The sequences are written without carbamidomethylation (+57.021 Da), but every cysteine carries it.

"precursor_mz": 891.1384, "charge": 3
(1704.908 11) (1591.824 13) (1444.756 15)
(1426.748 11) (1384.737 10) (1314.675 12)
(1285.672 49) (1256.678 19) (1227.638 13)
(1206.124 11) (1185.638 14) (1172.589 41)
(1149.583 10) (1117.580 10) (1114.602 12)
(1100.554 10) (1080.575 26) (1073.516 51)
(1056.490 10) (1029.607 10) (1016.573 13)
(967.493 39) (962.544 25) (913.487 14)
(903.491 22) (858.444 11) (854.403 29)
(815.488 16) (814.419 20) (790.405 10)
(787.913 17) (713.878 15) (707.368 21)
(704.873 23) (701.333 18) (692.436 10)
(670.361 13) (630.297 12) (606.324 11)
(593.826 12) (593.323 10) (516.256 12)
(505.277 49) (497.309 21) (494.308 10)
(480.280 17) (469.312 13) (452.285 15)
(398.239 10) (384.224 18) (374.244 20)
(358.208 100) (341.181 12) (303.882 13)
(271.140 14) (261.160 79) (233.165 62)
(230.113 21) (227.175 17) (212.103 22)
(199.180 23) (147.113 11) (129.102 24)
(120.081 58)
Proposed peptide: LFIVDARPAMAATSFILM[+15.9949]TTFPNK
Est. probability: 0.99
Modifications: oxidation on M18 | Chemical formula: C123H195N29O33S2 | Calculated monoisotopic mass: 2670.3914 Da | Precursor mass error: +0.8 ppm | Intensity explained: 64% | Protein: NSFL1 cofactor p47 (NSFL1C, Q9UNZ2) | Position in protein: 323-346 | Observed mass: 2670.393 Da | Residues whose order the peaks leave open: L1-F2, V4-M10
Fragment matches: [(120.081, "imm. F"), (129.102, "y1-H2O+"), (147.113, "y1+"), (199.180, "internal-IL-CO"), (212.103, "internal-PN"), (227.175, "internal-IL"), (233.165, "a2+"), (261.160, "b2+"), (341.181, "y3-NH3+"), (358.208, "y3+"), (374.244, "b3+"), (505.277, "y4+"), (593.323, "b11++"), (593.826, "b11++ isotope"), (606.324, "y5+"), (670.361, "b13-H2O++"), (707.368, "y6+"), (713.878, "b14-H2O++"), (787.913, "b15-NH3++"), (790.405, "y7-CH4SO+"), (854.403, "y7+"), (903.491, "y8-CH4SO+"), (967.493, "y8+"), (1016.573, "y9-CH4SO+"), (1080.575, "y9+"), (1114.602, "b10+"), (1117.580, "y21-CH4SO++"), (1149.583, "y21++"), (1185.638, "b11+"), (1206.124, "b22++"), (1227.638, "y10+"), (1256.678, "b12+"), (1314.675, "y11+"), (1426.748, "b14-H2O+"), (1444.756, "b14+"), (1591.824, "b15+"), (1704.908, "b16+")]

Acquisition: The sample was taken from Homo sapiens. Recorded for this sample: material: right atrium biopsy; clinical group: mitral valve regurgitation; fraction: 8. The peptides come from proteins digested with trypsin. The instrument in this experiment was Q Exactive; ions were fragmented by HCD.